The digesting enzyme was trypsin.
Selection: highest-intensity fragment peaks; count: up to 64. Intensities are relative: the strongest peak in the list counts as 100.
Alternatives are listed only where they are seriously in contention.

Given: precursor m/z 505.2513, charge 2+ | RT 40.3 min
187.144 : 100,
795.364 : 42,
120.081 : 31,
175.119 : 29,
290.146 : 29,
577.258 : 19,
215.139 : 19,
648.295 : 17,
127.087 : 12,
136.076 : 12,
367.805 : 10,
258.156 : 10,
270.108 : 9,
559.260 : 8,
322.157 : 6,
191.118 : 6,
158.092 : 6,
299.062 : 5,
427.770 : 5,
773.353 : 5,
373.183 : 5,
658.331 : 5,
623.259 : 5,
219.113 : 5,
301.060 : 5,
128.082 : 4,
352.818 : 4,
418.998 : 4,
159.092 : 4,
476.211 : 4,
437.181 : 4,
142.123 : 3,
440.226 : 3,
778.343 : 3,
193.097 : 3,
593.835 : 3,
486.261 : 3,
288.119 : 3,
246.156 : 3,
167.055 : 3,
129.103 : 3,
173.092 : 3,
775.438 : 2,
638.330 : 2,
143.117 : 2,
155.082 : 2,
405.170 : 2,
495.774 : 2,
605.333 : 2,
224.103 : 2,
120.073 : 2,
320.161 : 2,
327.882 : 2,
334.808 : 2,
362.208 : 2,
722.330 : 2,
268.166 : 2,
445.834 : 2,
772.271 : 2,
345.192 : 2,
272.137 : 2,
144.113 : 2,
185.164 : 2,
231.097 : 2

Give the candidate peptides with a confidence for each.
TIFATADDR
Est. probability: 99%

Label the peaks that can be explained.
120.08 is imm F, 155.08 is int(AT-H2O), 158.09 is y1-NH3, 173.09 is int(AT), 175.12 is y1, 187.14 is a2, 191.12 is int(FA-CO), 215.14 is b2, 219.11 is int(FA), 270.11 is int(TAD-H2O), 272.14 is y2-H2O, 288.12 is int(TAD), 290.15 is y2, 320.16 is int(FAT), 362.21 is b3, 405.17 is y3, 476.21 is y4, 577.26 is y5, 605.33 is b6, 648.30 is y6, 778.34 is y7-NH3, 795.36 is y7